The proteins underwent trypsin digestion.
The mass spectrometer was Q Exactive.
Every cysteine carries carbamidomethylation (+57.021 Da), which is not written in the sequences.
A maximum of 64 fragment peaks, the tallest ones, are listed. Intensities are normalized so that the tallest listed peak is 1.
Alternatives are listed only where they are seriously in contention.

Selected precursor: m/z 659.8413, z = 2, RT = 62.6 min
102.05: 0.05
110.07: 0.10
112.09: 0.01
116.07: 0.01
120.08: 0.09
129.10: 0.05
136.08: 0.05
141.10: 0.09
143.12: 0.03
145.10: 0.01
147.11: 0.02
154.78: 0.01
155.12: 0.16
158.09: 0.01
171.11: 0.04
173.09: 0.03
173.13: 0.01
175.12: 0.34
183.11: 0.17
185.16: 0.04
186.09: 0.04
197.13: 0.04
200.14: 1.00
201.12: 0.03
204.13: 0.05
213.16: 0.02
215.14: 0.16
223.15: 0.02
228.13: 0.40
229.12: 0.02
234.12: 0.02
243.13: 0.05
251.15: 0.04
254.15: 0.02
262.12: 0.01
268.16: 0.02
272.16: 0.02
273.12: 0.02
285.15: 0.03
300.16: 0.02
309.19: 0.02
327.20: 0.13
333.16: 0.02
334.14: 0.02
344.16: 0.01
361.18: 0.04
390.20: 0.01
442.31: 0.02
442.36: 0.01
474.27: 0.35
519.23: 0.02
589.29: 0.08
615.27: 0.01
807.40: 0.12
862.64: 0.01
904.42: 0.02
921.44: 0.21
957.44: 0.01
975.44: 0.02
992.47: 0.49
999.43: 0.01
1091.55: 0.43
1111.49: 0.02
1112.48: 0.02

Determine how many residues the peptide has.
12 amino acid residues.

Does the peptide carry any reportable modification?
No, none.

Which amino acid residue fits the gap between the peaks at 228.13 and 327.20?
A gap of 99.07 fits valine (V), residue mass 99.07.

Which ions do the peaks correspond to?
y1 at 175.12, y3 at 361.18, y4 at 474.27, y5 at 589.29, y7 at 807.40, y8 at 921.44, y9 at 992.47, y10 at 1091.55, b2 at 228.13, b3 at 327.20, y1-NH3 at 158.09, y2-NH3 at 273.12, y3-NH3 at 344.16, y8-NH3 at 904.42, y9-NH3 at 975.44, b3-H2O at 309.19, a2 at 200.14, VA-CO internal at 143.12, VA internal at 171.11, IV-CO internal at 185.16, AN internal at 186.09, DL-CO internal at 201.12, IV internal at 213.16, DL internal at 229.12, NF-CO internal at 234.12, NF internal at 262.12, VAN internal at 285.15, ADL internal at 300.16, ANF internal at 333.16, FAD internal at 334.14, Imm-R-NH3 at 112.09, Imm-F at 120.08

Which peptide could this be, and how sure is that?
- NIVANFADLADR (confidence 99%)